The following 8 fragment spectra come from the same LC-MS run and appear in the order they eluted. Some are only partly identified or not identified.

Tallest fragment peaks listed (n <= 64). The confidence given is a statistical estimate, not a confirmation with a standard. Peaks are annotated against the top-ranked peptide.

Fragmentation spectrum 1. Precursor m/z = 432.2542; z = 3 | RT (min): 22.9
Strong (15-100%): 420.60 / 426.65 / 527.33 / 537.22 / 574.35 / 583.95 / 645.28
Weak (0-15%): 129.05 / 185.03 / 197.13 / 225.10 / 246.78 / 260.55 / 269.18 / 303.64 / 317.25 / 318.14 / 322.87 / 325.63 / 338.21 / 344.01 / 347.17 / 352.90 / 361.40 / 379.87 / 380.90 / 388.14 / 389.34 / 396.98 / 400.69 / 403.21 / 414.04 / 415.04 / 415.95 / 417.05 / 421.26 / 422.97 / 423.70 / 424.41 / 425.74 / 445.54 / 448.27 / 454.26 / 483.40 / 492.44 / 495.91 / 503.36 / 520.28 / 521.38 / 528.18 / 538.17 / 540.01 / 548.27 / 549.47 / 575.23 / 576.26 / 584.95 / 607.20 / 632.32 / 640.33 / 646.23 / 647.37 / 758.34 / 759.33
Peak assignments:
388.14: y4
503.36: y5 +D
574.35: y6 +A
645.28: y7 +A
758.34: y8 +I
379.87: y8++
448.27: y9++ +H
527.33: y11++ +SA
583.95: y12++ +I
537.22: b5
325.63: b6++ +I
361.40: b7++ +A
454.26: b9++ +AD
520.28: b5-NH3
521.38: b5-NH3 13C
538.17: b5 13C
575.23: y6 13C
646.23: y7 13C
759.33: y8 13C
Peptide: KISAHIAADVAAK [99%]
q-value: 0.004

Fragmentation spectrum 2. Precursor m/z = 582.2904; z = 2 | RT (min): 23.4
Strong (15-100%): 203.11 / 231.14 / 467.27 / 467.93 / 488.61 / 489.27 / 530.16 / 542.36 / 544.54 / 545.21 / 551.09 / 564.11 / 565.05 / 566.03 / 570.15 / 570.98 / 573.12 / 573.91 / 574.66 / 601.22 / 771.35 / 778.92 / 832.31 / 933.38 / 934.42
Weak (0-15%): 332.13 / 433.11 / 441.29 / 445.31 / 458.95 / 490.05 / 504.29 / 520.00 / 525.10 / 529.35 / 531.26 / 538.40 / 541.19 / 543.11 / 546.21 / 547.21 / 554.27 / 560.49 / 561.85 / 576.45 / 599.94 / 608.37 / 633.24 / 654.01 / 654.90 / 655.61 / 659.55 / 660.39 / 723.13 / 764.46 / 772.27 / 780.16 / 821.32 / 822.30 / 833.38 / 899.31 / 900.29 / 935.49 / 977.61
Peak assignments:
433.11: y4
660.39: y6 +NI
832.31: y8 +GD
933.38: y9 +T
467.27: y9++
231.14: b2 +MV
332.13: b3 +T
504.29: b5 +GD
601.22: b6-NH3
203.11: a2
573.12: precursor-H2O++
833.38: y8 13C
934.42: y9 13C
Peptide: MVTGDNINTAK [65%] / anything else [35%]

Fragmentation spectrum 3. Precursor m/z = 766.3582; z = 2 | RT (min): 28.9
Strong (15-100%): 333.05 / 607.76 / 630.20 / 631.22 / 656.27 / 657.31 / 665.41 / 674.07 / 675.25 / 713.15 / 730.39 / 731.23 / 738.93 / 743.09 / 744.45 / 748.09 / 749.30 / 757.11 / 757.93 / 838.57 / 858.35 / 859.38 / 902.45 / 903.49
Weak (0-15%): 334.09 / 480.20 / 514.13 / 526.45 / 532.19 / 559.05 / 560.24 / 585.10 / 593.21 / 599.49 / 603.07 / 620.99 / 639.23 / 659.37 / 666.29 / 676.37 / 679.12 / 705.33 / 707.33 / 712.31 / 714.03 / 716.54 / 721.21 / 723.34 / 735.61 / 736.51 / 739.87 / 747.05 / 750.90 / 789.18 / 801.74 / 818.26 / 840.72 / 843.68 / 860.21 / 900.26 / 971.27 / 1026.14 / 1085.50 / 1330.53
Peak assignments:
333.05: y3 +SVK
630.20: y5 +C(cam)H
743.09: y6 +I
858.35: y7 +D
971.27: y8 +I
1085.50: y9 +N
607.76: y10++ +E
665.41: y11++ +D
674.07: b6
789.18: b7 +D
902.45: b8 +I
656.27: b6-H2O or y11-H2O++
757.11: precursor-H2O++
859.38: y7 13C
903.49: b8 13C
Peptide: TTDENIDIC(cam)HSVK [98%]
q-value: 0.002

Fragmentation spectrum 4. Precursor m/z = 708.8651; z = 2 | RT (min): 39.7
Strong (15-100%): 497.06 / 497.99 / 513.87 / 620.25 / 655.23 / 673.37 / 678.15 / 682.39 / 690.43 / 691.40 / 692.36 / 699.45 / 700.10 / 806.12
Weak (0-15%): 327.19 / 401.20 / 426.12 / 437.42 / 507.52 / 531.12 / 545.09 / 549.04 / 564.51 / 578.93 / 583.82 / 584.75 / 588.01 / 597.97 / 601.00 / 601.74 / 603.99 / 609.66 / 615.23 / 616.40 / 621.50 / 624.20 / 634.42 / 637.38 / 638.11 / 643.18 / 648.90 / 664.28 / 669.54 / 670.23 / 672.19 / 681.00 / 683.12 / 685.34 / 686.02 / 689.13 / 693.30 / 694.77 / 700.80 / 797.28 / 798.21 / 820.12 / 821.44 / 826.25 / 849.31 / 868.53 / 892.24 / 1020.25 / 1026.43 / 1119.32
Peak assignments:
620.25: y6
691.40: y7 +A
797.28: b8
868.53: b9 +A
673.37: y7-H2O
699.45: precursor-H2O++
692.36: y7 13C
Peptide: VLLAEAEAADSEAK [55%] / anything else [45%]

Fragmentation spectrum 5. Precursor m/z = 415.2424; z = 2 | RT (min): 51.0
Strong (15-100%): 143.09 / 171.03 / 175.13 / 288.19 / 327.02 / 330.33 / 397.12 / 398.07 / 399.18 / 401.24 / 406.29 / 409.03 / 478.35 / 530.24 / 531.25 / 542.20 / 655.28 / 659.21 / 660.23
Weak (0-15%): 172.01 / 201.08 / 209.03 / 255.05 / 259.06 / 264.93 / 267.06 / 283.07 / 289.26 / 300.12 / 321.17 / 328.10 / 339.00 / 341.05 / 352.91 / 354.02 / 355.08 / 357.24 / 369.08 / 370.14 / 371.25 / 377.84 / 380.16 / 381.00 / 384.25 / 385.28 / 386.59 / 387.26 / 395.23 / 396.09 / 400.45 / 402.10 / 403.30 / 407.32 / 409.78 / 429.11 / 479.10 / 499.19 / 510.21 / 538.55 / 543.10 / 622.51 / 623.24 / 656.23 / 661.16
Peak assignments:
175.13: y1 +R
288.19: y2 +L
401.24: y3 +L
530.24: y4 +E
659.21: y5 +E
330.33: y5++
171.03: b2 +GL
300.12: b3 +E
429.11: b4 +E
542.20: b5 +L
655.28: b6 +L
384.25: y3-NH3
143.09: a2
406.29: precursor-H2O++
402.10: y3 13C
531.25: y4 13C
656.23: b6 13C
660.23: y5 13C
Peptide: GLEELLR [90%]

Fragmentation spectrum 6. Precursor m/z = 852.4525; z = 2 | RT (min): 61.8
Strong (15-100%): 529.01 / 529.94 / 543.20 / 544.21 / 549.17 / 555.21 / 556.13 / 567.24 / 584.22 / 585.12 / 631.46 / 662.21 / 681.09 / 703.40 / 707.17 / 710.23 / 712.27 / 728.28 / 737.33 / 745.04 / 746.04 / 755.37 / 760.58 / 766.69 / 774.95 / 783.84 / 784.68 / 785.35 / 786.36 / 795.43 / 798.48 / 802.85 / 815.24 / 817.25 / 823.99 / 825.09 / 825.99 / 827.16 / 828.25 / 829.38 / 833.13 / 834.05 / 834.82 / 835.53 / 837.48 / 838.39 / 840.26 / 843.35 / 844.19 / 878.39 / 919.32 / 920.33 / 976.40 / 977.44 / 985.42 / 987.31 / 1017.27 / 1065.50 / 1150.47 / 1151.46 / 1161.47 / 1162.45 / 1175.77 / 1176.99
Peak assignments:
549.17: y4
662.21: y5 +I
919.32: y8 +GSI
976.40: y9 +G
1161.47: y11 +GK
543.20: b5
728.28: b7 +GK
785.35: b8 +G
843.35: precursor-H2O++
1162.45: y11 13C
Peptide: VGC(cam)LIGKGGSIINEMR [80%] / anything else [20%]

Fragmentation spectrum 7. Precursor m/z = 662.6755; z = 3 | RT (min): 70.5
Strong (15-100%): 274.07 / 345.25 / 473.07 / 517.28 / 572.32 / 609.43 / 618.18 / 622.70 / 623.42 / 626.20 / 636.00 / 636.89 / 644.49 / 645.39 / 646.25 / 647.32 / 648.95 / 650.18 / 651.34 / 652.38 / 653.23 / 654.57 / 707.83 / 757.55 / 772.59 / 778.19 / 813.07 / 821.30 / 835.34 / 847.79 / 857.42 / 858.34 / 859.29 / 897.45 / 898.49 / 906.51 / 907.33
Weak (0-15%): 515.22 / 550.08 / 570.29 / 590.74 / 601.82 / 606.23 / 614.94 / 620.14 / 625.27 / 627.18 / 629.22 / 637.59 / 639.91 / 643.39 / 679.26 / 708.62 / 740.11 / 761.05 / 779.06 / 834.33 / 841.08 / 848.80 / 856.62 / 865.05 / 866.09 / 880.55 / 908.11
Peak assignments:
274.07: y2 +VR
345.25: y3 +A
473.07: y4 +Q
572.32: y5 +V
866.09: y15++
550.08: b9++
651.34: b11++ +SD
707.83: b12++ +L
757.55: b13++ +V
821.30: b14++ +Q
906.51: b16++ +AV
897.45: b16-H2O++
Peptide: RVDYMSIYASDLVQAVR [85%] / anything else [15%]
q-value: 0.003

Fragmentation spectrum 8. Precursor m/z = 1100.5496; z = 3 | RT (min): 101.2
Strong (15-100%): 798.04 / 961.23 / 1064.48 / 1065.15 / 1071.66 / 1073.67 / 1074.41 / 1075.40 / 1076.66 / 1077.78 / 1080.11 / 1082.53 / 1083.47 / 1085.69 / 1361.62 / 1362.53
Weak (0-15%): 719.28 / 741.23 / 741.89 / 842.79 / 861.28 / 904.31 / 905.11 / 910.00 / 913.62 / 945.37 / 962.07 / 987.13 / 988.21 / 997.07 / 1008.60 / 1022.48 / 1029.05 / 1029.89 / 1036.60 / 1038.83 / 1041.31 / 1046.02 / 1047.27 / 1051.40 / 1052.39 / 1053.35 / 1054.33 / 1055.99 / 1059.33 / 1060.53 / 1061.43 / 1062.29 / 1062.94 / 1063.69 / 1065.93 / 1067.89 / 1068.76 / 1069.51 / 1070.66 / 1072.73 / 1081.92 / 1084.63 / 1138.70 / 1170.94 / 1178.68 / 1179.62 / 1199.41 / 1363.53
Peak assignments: -
Peptide: unidentified

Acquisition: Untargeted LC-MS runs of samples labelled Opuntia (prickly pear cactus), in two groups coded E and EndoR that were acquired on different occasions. Cleaved with trypsin. Peptide fragmentation: CID. MS2 resolution: low (0.5 m/z tolerance).